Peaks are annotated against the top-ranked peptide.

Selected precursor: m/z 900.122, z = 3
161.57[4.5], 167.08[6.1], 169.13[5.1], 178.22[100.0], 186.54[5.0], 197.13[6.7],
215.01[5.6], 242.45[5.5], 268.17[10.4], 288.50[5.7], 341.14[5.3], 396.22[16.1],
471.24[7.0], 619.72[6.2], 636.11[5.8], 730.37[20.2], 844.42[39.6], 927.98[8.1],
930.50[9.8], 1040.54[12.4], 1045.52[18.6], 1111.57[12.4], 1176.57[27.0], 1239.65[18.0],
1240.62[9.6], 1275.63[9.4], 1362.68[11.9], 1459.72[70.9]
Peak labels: 169.13: int(PV-CO), 197.13: int(PV), 268.17: int(GIP), 396.22: int(PVAQ), 471.24: b8 2+, 730.37: y12 2+, 844.42: b7, 927.98: y16 2+, 930.50: y7, 1040.54: b9, 1045.52: y8, 1111.57: b10, 1176.57: y9, 1239.65: b11, 1275.63: y10, 1362.68: y11, 1459.72: y12
Ranked matches:
#1 K(gg)QSSEGIPVAQPSVMDDIEVWLR 90%
Molecular formula: C117H188N32O39S
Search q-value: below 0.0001
Protein: TOM1-like protein 2 (TOM1L2, Q6ZVM7)
Location: 421-443
Observed mass: 2697.344 Da
Residues the ladder does not order: K1-I7, D17-R23

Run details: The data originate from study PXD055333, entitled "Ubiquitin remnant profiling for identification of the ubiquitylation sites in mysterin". The origin of the sample is Homo sapiens. Experimental condition: strain: HEK293T; material: cells; genotype: mysterin RING finger and ATPase mutant (H4014N/K2426A/K2775A) overexpression; extract: K-ε-GG ubiquitin remnant peptide enrichment. Protease: trypsin. Instrument = Orbitrap Fusion Lumos; fragmentation = HCD.